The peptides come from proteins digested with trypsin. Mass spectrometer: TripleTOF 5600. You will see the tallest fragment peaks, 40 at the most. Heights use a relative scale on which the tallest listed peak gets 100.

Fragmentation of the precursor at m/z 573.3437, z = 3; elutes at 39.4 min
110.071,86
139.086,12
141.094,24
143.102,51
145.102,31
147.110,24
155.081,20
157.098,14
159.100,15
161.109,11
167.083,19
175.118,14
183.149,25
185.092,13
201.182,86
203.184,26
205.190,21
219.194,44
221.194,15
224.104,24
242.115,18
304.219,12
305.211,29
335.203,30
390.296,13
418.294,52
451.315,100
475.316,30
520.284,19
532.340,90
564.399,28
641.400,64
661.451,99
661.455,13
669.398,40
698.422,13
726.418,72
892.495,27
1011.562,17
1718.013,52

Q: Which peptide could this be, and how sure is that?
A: (+304.21)-LGGHGPSFPLK(+304.21)
Reliability: 0.99

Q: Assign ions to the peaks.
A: 110.07 (H immonium) | 155.08 (int(GP)) | 157.10 (int(PS-CO)) | 185.09 (int(PS)) | 305.21 (tag ion) | 335.20 (b4++) | 390.30 (a1) | 418.29 (b1) | 451.32 (y1) | 475.32 (b2) | 520.28 (b8-H2O++) | 532.34 (b3) | 564.40 (y2) | 641.40 (a4) | 661.46 (y3) | 669.40 (b4) | 698.42 (a5) | 726.42 (b5) | 892.50 (b7-H2O) | 1718.01 (precursor)

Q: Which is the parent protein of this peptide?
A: X-ray repair cross-complementing protein 5 (XRCC5, P13010), residues 185 to 195.

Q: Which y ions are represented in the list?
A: y1, y2 and y3.

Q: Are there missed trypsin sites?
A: Missed sites: 0.